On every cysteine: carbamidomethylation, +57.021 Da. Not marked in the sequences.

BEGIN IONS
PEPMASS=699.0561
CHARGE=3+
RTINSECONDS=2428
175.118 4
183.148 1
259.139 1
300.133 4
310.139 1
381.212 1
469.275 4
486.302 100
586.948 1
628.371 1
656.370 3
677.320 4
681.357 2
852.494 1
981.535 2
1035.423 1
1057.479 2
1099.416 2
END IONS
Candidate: RLESAVPVEVYSPVFFKK
Probability correct: 60%
Precursor neutral mass: 2094.146 Da
What each peak is:
- 656.370: b6
- 852.494: b8
- 981.535: b9

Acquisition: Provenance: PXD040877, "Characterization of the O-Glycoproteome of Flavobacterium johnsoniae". Organism of origin: Flavobacterium johnsoniae UW101. Sample details: strain: UW101; extract: SDS-PAGE gel bands, trypsin digest. The proteins underwent trypsin digestion. Instrument used: Orbitrap Fusion Lumos.